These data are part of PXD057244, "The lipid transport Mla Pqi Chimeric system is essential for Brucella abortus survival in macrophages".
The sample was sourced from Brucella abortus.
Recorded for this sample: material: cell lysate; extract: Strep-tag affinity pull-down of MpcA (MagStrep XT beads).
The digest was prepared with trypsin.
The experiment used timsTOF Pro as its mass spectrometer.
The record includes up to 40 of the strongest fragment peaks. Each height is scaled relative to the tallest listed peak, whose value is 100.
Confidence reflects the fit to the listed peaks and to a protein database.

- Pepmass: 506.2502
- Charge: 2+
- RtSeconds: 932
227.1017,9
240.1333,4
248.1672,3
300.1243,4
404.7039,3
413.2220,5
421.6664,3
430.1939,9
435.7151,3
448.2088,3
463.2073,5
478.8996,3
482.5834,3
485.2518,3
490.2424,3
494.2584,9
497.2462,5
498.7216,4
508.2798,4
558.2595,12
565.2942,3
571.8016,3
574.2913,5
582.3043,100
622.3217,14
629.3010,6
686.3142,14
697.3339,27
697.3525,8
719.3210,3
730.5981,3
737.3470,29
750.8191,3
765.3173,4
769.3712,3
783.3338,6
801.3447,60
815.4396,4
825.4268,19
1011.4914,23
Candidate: GEKDPFYR (very high, 99%)
PTMs: none | Formula: C46H66N12O14 | Monoisotopic mass: 1010.4821 Da | Intensity explained: 43% | Bonds covered: 4 of 7 | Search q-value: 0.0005 | From protein: Cytoplasmic protein (BruAb1_1722, Q57BE3) | Species: Brucella abortus | Order not fixed by the main ion series: G1-E2, F6-R8
Peak labels: 404.7039 [y6-NH3^2], 430.1939 [b4], 485.2518 [y3], 497.2462 [precursor-H2O^2], 582.3043 [y4], 697.3339 [y5], 825.4268 [y6], 1011.4914 [precursor]